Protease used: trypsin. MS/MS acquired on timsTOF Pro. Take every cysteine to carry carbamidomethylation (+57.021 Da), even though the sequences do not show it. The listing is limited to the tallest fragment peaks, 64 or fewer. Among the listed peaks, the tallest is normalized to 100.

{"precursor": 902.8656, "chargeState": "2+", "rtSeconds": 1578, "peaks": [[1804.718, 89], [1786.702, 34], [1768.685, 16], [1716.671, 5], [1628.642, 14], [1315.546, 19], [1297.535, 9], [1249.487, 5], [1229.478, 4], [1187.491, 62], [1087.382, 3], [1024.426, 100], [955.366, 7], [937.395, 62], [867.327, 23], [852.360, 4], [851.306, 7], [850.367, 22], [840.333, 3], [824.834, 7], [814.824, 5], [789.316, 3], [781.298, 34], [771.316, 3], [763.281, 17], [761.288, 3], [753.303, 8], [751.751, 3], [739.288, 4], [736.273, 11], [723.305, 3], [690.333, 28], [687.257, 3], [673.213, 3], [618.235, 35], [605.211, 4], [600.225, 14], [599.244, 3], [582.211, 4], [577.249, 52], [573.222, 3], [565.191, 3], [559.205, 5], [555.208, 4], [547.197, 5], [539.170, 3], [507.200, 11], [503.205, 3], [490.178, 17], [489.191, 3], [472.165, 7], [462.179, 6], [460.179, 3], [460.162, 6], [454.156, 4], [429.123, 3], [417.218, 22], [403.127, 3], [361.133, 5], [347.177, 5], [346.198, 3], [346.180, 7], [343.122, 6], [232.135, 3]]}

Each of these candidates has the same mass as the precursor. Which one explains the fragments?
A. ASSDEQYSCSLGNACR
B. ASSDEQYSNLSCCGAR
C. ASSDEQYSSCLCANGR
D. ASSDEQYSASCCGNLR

Answer: C, ASSDEQYSSCLCANGR.

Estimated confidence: 0.99
Explained peaks: 1024.426 is y9; 1804.718 is parent; 937.395 is y8; 1187.491 is y10; 577.249 is y5; 618.235 is b6; 781.298 is b7; 690.333 is y6; 417.218 is y4; 850.367 is y7; 1315.546 is y11; 763.281 is b7-H2O; 490.178 is b5; 600.225 is b6-H2O; 1628.642 is y14-H2O; 1297.535 is y11-H2O; 753.303 is a7; 955.366 is b9; 851.306 is b8-NH3; 472.165 is b5-H2O; 346.180 is y3; 462.179 is a5; 343.122 is b4-H2O; 361.133 is b4; 814.824 is y14-H2O^2